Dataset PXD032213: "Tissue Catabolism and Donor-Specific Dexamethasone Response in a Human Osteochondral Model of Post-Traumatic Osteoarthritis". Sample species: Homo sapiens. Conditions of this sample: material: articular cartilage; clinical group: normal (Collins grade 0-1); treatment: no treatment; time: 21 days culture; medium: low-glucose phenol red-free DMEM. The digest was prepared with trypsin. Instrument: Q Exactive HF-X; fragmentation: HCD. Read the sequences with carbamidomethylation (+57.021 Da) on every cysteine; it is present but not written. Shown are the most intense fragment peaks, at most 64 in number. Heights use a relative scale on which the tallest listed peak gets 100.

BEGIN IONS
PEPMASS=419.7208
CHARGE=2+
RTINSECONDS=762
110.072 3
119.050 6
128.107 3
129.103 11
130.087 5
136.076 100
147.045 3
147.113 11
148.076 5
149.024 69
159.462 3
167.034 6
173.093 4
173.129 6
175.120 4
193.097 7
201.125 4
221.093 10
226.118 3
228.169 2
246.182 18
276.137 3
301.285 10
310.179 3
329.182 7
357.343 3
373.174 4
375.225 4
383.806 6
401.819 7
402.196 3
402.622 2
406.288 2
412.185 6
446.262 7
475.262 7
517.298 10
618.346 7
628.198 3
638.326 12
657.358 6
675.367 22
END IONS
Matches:
#1 YGTAAEVK (near certain, 99%)
Modifications: none; Chemical formula: C37H59N9O13; Error: +4.5 ppm; Share of listed intensity explained: 56%; Backbone bonds with an ion: 7 of 7; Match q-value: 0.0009; From protein: Matrilin-4 (MATN4, O95460); Organism: Homo sapiens; Stretches of unproven order: none
Fragment annotation: 129.103 y1-H2O | 130.087 y1-NH3 | 136.076 Imm-Y | 147.113 y1 | 173.093 internal-TA | 193.097 a2 | 221.093 b2 | 228.169 y2-H2O | 246.182 y2 | 329.182 y7-H2O++ | 373.174 internal-TAAE | 375.225 y3 | 446.262 y4 | 517.298 y5 | 618.346 y6 | 657.358 y7-H2O | 675.367 y7